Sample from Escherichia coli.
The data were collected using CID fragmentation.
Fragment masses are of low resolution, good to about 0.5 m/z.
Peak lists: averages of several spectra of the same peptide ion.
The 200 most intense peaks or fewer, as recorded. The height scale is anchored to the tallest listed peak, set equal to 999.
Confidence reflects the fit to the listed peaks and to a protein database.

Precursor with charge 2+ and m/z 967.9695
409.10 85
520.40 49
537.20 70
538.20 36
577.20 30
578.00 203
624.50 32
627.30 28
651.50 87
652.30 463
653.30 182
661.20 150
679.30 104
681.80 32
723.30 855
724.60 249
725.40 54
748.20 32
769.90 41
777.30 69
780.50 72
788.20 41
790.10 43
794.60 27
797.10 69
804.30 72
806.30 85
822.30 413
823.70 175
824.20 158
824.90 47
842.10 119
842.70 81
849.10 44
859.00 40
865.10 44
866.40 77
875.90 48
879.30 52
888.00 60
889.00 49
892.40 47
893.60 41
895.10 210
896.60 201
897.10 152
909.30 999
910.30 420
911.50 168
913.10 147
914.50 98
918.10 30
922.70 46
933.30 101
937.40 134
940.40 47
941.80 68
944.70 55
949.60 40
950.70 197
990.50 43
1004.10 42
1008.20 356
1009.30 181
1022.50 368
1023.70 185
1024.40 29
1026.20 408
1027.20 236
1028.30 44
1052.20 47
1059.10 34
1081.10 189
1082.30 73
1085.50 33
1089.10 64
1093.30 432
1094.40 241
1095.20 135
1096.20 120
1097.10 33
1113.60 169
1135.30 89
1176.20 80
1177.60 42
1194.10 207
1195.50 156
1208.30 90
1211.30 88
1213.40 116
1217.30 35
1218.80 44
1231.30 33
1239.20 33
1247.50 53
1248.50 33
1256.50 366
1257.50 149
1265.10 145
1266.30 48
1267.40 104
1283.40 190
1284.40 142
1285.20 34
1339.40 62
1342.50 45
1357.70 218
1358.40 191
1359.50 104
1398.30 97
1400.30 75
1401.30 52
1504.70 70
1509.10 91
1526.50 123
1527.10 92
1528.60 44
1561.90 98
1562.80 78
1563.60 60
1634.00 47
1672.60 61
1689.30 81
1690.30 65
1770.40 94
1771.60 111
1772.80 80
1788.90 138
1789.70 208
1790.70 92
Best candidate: AAC[Carbamidomethyl]AGFTYALSVADQYVK [99%]
Mods: carbamidomethylation on C3; Monoisotopic mass: 1933.9244 Da; Protein: Beta-ketoacyl-[acyl-carrier-protein] synthase III (fabH, P0A6R0); Order not shown by the fragments: C3-A4, Y16-K18
Fragment annotation: y3 +YVK (409.10) | y4 +Q (537.20) | y5 +D (652.30) | y6 +A (723.30) | y7 +V (822.30) | y8 +S (909.30) | y9 +L (1022.50) | y10 +A (1093.30) | y11 +Y (1256.50) | y12 +T (1357.70) | y13 +F (1504.70) | y14 +G (1561.90) | y16²⁺ +C[Carbamidomethyl]A (897.10) | b6 (578.00) | b8 +TY (842.10) | b9 +A (913.10) | b10 +L (1026.20) | b13 +SVA (1283.40) | b14 +D (1398.30) | b15 +Q (1526.50) | y7-H2O (804.30) | y8-NH3 (892.40) | b7-H2O (661.20) | b8-H2O (824.20) | b9-H2O (895.10) | b10-H2O (1008.20) | b16-NH3 (1672.60) | b17-NH3 (1771.60) | b7 or y12²⁺ (679.30) | y5 13C (653.30) | y8 13C (910.30) | b10-H2O 13C (1009.30) | b10 13C (1027.20) | y10 13C (1094.40) | y11 13C (1257.50) | b13 13C (1284.40) | y14 13C (1562.80)